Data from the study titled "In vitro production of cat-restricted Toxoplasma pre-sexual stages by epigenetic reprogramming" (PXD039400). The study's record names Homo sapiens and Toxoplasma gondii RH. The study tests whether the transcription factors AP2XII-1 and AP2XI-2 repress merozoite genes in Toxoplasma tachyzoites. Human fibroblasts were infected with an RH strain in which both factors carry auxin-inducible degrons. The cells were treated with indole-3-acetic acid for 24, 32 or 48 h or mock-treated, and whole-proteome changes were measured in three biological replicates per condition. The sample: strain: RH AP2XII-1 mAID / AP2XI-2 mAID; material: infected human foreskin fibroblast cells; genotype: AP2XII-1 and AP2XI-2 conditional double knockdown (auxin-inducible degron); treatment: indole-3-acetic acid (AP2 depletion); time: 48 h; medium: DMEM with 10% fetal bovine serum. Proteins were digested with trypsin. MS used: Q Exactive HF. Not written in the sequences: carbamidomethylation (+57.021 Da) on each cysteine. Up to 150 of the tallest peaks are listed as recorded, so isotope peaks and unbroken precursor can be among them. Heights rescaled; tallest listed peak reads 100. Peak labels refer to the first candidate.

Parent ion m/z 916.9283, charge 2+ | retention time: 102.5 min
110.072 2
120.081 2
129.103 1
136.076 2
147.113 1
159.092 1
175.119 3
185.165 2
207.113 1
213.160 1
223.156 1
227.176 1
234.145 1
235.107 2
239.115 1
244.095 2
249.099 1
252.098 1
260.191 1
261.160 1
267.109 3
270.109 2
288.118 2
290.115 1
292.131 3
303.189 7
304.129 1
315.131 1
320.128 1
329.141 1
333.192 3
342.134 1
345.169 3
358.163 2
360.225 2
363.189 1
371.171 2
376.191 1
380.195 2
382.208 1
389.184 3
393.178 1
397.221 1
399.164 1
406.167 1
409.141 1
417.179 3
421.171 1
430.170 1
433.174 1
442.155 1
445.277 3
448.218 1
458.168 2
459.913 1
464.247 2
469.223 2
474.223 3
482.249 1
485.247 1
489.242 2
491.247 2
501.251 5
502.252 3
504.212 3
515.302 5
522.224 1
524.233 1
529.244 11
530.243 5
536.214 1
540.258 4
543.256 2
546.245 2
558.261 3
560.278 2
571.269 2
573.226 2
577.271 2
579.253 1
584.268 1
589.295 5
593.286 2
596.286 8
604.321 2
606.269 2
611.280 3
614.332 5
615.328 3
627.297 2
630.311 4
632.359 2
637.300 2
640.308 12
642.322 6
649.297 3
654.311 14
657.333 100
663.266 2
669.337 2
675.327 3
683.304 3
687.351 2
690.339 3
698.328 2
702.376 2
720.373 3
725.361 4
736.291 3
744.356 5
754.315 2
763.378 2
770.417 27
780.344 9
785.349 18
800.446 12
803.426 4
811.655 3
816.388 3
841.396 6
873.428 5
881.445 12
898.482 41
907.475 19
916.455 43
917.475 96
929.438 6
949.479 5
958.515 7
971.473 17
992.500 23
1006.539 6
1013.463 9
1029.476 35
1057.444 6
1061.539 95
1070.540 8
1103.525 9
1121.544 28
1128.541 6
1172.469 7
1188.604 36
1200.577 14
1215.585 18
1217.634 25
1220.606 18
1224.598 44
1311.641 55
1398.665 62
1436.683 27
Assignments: 120.081 is imm(F) | 136.076 is imm(Y) | 175.119 is y1 | 207.113 is SF-CO internal | 235.107 is SF internal | 270.109 is b3-H2O | 288.118 is b3 | 292.131 is YQ internal | 315.131 is AGEG internal | 393.178 is ASFS internal | 417.179 is b4-H2O | 489.242 is y5 | 504.212 is b5-H2O | 522.224 is b5 | 543.256 is y6-NH3 | 560.278 is y6 | 640.308 is y7-NH3 | 657.333 is y7 | 770.417 is y8 | 881.445 is y9-NH3 | 898.482 is y9 | 1061.539 is y10 | 1224.598 is y11 | 1311.641 is y12 | 1398.665 is y13
Likeliest peptide: EASFSSYYQIPAGEGAR
Confidence in the match: high
Competing matches: -
Modifications: none | Molecular formula: C81H117N21O28 | Calculated mass: 1831.8377 Da | Explained intensity: 39% | Backbone bonds with an ion: 11 of 16 | Organism: Toxoplasma gondii | Order taken from the database: E1-S3, G13-A16
Probable second peptide in the scan: ADGESCSVLMMYQESK/2 at m/z 917.89, with 147.113 is y1 | 234.145 is y2 | 244.095 is b3 | 363.189 is y3 | 491.247 is y4 | 654.311 is y5 | 785.349 is y6 | 1029.476 is y8 | 1128.541 is y9